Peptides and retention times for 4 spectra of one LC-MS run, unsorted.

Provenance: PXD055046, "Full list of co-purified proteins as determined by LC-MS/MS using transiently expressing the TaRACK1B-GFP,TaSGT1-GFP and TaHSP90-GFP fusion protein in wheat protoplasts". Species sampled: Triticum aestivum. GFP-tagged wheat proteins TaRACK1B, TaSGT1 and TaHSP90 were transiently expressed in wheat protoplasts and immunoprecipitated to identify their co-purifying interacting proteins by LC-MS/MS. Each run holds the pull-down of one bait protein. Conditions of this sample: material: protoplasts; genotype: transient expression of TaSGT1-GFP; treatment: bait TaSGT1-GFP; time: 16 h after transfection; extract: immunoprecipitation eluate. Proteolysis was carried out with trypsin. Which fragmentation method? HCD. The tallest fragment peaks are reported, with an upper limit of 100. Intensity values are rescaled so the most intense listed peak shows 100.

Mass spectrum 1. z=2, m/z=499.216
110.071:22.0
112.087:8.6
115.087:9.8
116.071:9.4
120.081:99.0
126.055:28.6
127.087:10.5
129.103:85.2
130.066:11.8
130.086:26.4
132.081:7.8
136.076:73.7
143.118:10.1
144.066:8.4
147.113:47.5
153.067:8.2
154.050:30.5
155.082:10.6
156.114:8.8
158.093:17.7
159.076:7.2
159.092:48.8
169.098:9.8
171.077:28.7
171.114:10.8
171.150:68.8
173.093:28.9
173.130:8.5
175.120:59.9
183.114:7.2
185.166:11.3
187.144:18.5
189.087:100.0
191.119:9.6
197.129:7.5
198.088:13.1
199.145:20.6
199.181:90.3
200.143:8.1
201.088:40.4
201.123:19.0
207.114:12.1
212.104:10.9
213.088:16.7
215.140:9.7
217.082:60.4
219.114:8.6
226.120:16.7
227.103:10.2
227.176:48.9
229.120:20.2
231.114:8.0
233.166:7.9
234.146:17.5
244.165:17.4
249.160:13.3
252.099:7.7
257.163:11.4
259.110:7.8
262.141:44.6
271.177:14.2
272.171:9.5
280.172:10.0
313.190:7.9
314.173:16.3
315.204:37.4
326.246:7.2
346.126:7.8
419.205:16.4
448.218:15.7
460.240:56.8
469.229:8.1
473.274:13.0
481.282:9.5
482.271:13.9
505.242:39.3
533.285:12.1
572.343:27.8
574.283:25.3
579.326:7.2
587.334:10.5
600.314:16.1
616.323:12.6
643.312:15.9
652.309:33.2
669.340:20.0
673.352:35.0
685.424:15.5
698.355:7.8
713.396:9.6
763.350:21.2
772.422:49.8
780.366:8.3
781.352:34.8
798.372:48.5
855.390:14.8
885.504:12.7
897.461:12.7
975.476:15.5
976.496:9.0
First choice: SEEFGWDK
Match confidence: 0.99
Peaks accounted for: 120.081 is imm. F; 129.103 is y1-H2O; 130.086 is y1-NH3; 147.113 is y1; 159.092 is imm. W; 189.087 is a2; 217.082 is b2; 262.141 is y2; 346.126 is b3; 448.218 is y3; 505.242 is y4; 652.309 is y5; 763.350 is y6-H2O; 781.352 is y6
Recorded at 29.8 min

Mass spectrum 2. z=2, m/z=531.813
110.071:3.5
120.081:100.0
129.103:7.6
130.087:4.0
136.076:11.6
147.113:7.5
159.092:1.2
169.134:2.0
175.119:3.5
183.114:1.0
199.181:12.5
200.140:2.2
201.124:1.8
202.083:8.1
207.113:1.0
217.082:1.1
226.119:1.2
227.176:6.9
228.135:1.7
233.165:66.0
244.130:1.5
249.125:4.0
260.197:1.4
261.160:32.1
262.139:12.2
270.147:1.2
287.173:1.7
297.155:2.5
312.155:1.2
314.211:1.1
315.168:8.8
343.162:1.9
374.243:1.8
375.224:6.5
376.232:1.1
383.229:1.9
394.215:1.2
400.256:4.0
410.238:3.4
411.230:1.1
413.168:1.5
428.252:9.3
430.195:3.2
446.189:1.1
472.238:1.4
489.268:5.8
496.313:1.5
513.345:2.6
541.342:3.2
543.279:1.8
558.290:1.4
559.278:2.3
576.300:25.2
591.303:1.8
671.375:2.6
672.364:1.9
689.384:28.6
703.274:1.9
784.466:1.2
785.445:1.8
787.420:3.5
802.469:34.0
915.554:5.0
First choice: FLILSNIDK
Match confidence: 0.99
Peaks accounted for: 120.081 is imm. F; 129.103 is y1-H2O; 130.087 is y1-NH3; 147.113 is y1; 183.114 is internal LS-H2O; 199.181 is internal LI-CO; 200.140 is internal NI-CO; 201.124 is internal LS; 202.083 is internal SN; 227.176 is internal LI; 228.135 is internal NI; 233.165 is a2; 244.130 is y2-H2O; 261.160 is b2; 262.139 is y2; 297.155 is internal LSN-H2O; 314.211 is internal ILS; 315.168 is internal LSN; 343.162 is internal NID; 374.243 is b3; 375.224 is y3; 428.252 is internal ILSN; 430.195 is internal SNID; 472.238 is y4-NH3; 489.268 is y4; 558.290 is y5-H2O; 559.278 is y5-NH3; 576.300 is y5; 671.375 is b6-NH3; 672.364 is y6-NH3; 689.384 is y6; 784.466 is b7-NH3; 785.445 is y7-NH3; 802.469 is y7; 915.554 is y8
Recorded at 48.5 min

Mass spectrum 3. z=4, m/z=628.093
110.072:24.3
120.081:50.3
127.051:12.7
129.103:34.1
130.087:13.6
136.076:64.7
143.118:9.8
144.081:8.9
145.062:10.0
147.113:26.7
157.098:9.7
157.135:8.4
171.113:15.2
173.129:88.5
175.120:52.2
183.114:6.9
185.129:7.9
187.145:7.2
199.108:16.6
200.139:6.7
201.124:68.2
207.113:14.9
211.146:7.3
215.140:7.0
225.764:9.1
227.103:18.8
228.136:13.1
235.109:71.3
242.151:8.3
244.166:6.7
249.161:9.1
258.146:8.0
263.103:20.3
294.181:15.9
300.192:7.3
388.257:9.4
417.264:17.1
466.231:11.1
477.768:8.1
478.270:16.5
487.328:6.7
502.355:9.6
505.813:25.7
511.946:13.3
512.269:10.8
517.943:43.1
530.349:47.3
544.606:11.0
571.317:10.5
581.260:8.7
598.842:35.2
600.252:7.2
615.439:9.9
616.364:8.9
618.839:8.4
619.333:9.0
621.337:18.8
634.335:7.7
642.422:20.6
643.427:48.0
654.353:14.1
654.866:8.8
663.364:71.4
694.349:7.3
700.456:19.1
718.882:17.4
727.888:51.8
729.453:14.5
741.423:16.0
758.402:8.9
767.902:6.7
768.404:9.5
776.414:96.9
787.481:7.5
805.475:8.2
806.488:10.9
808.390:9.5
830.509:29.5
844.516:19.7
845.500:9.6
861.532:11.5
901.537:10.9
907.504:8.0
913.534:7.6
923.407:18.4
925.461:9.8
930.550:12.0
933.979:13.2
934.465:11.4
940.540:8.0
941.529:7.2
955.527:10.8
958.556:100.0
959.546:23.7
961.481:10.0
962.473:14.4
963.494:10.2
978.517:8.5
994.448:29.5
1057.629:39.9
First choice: RFILIGSGNPEEGELRPQLLDR
Match confidence: 0.99
Peaks accounted for: 120.081 is imm. F; 144.081 is b2-NH3^2+; 175.120 is y1; 258.146 is internal IGS; 417.264 is b3; 487.328 is internal FILI; 502.355 is a4; 505.813 is y8^2+; 517.943 is y13^3+; 530.349 is b4; 598.842 is y10^2+; 615.439 is a5; 643.427 is b5; 654.353 is y11-H2O^2+; 654.866 is y11-NH3^2+; 663.364 is y11^2+; 700.456 is b6; 718.882 is y12-H2O^2+; 727.888 is y12^2+; 741.423 is y6; 767.902 is y13-NH3^2+; 768.404 is y13-NH3^2+ M+1; 776.414 is y13^2+; 787.481 is b7; 844.516 is b8; 925.461 is y17-NH3^2+; 933.979 is y17^2+; 940.540 is b9-H2O; 941.529 is b9-NH3; 958.556 is b9
Recorded at 48.1 min

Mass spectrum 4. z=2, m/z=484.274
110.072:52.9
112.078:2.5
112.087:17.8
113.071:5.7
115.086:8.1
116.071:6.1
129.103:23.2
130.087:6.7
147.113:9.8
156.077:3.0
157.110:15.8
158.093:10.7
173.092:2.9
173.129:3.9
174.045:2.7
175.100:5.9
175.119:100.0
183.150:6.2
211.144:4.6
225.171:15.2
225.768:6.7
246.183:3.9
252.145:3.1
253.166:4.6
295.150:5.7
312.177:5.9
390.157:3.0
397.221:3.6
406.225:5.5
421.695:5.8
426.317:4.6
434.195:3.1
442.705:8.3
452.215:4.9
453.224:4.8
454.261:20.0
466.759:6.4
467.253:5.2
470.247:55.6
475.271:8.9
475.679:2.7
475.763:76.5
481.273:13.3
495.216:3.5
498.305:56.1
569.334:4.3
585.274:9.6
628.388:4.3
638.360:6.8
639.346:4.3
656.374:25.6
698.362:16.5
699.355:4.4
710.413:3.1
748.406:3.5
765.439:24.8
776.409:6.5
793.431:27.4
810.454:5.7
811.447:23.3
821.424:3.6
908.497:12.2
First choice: RLLDASHR
Match confidence: 0.99
Peaks accounted for: 110.072 is imm. H; 112.087 is imm. R-NH3; 157.110 is y1-H2O; 158.093 is y1-NH3; 175.119 is y1; 253.166 is b2-NH3; 295.150 is y2-NH3; 312.177 is y2; 397.221 is b7^2+; 406.225 is y7^2+; 453.224 is y4-NH3; 470.247 is y4; 475.271 is p-H2O^2+; 475.763 is p-NH3^2+; 481.273 is b4-NH3; 498.305 is b4; 569.334 is b5; 585.274 is y5; 638.360 is b6-H2O; 639.346 is b6-NH3; 656.374 is b6; 698.362 is y6; 765.439 is a7; 776.409 is b7-NH3; 793.431 is b7; 811.447 is y7
Recorded at 11.2 min